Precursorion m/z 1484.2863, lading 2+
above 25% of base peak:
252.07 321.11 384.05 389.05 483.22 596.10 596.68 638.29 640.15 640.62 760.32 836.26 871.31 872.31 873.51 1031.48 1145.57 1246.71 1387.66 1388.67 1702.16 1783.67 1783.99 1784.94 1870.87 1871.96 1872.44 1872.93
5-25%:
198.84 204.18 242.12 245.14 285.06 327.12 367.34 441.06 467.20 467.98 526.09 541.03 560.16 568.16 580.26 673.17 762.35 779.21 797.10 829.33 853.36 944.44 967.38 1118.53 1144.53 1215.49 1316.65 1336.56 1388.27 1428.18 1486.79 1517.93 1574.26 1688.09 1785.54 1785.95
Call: [Formyl]-SGESPTANVLLSPLSVATALSALSLGAEQR
Chance of being right: 50%
Other candidates: n/a
Matched peaks:
  871.31 b9
  1784.94 y18 13C
  1870.87 y19
  1387.66 y14
  1031.48 y10
  1871.96 y19 13C
  1783.99 y18
  760.32 y7
  389.05 b4
  640.15 b7-H2O
  560.16 y5
  1316.65 y13
  285.06 y2-H2O
  1144.53 y11
  944.44 y9
  467.98 b5-H2O
  1486.79 y15
  853.36 b9-H2O
  967.38 b10-NH3
  1215.49 y12
  673.17 y6

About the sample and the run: The digestion used trypsin. Precursor fragmentation: HCD. Low-resolution MS/MS; allow 0.5 m/z on fragment masses.